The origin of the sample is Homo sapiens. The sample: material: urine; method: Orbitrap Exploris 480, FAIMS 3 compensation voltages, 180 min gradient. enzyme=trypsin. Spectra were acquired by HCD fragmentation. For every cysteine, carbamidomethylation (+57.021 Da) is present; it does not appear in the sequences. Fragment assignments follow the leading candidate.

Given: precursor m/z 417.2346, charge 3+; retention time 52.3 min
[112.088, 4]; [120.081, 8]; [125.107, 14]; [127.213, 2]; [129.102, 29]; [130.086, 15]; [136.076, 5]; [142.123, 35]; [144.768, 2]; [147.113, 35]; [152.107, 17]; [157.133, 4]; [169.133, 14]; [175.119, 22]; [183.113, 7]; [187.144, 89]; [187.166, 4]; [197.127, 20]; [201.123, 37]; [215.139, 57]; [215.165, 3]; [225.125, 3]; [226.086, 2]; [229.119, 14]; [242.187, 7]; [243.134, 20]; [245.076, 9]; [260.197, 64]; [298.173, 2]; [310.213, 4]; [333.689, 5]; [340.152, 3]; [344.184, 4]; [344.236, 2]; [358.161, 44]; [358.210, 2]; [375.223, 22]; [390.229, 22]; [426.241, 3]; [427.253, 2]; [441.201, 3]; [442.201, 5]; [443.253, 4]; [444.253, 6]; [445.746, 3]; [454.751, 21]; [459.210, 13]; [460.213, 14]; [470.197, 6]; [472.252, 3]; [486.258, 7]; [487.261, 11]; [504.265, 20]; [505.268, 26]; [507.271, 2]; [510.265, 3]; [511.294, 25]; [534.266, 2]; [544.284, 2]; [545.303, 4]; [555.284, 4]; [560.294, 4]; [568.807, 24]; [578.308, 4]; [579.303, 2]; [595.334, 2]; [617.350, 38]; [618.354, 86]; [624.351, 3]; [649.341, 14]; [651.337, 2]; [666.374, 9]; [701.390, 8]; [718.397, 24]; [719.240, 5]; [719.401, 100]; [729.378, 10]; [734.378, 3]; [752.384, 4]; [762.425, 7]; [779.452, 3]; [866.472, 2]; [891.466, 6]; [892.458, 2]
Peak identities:
* 175.119 = y(1)
* 595.334 = y(4)
* 298.173 = y(4)(2+)
* 666.374 = y(5)
* 333.689 = y(5)(2+)
* 779.452 = y(6)
* 390.229 = y(6)(2+)
* 454.751 = y(7)(2+)
* 511.294 = y(8)(2+)
* 568.807 = y(9)(2+)
* 229.119 = b(2)
* 578.308 = y(4)-NH3
* 649.341 = y(5)-NH3
* 762.425 = y(6)-NH3
* 891.466 = y(7)-NH3
* 445.746 = y(7)-H2O(2+)
* 560.294 = y(9)-NH3(2+)
* 201.123 = a(2)
* 112.088 = imm(R-NH3)
* 136.076 = imm(Y)
Top hit: LDIEIATYRR, 0.99
Modified residues: none; Chemical formula: C55H92N16O17; Theoretical neutral mass: 1248.6826 Da; Mass error: -0.5 ppm; Explained intensity: 19%; Bond coverage: 7 of 9; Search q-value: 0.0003; Neutral mass: 1248.682 Da; Termini: one end was not made by the enzyme; Residues whose order the peaks leave open: T7-R9